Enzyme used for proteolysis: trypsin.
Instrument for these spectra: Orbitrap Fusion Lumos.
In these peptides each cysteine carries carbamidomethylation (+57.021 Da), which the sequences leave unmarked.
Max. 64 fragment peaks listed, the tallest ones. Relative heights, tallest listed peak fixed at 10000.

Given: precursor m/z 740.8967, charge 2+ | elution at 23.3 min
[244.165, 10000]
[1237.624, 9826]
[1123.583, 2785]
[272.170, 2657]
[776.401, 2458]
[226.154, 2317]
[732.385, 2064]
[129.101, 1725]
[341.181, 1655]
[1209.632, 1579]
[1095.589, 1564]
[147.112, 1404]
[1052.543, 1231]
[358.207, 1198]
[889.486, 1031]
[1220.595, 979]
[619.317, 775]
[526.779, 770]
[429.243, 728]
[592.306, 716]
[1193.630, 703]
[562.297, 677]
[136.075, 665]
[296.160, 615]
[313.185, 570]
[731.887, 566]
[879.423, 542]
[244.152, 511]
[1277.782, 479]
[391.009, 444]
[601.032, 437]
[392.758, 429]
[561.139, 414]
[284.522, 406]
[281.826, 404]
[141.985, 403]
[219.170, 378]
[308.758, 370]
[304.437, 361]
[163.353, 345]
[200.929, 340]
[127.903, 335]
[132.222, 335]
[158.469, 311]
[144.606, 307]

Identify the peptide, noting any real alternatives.
#1 KVNRYDIYANPK (prob. 0.99)

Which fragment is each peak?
[(129.101, "y1-H2O"), (136.075, "imm(Y)"), (147.112, "y1"), (226.154, "y2-H2O"), (244.165, "y2"), (341.181, "y3-NH3"), (358.207, "y3"), (429.243, "y4"), (526.779, "b8++"), (562.297, "b9++"), (592.306, "y5"), (619.317, "b10++"), (731.887, "parent-H2O++"), (732.385, "parent-NH3++"), (776.401, "b6"), (889.486, "b7"), (1052.543, "b8"), (1095.589, "a9"), (1123.583, "b9"), (1209.632, "a10"), (1220.595, "b10-NH3"), (1237.624, "b10")]

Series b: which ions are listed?
b6, b7, b8, b9 and b10.

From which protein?
Vacuolar membrane protease (Fjoh_0871, A5FLL2), residues 660 to 671.